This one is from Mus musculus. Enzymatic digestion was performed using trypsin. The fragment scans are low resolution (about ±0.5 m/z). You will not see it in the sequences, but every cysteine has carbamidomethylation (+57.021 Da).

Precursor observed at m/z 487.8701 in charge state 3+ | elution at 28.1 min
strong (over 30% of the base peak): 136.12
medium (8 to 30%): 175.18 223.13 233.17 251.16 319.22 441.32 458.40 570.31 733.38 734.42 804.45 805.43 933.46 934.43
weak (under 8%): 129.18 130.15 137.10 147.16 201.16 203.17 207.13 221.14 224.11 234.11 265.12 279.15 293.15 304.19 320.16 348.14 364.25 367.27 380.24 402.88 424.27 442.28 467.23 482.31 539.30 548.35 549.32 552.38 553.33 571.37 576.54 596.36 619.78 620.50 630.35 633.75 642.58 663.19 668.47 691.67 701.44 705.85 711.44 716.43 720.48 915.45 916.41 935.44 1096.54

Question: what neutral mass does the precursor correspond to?
Taking the proton mass 1.00728 off the m/z and then multiplying by 3 gives 1460.588 Da.

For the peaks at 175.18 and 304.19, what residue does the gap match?
Delta = 129.01; match: glutamate (E) (residue mass 129.04).

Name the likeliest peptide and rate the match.
YDSYEAYEHER
Posterior probability: 99%
Not ruled out: none close

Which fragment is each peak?
y1	175.18
y2	304.19
y3	441.32
y3++	221.14
y4	570.31
y5	733.38
y5++	367.27
y6	804.45
y6++	402.88
y7	933.46
y7++	467.23
y8	1096.54
b2	279.15
y3-NH3	424.27
y4-H2O	552.38
y7-H2O	915.45
y7-H2O++	458.40
b3-H2O	348.14
a2	251.16
Y immonium	136.12
y3 M+1	442.28
y4 M+1	571.37
y5 M+1	734.42
y6 M+1	805.43
y7 M+1	934.43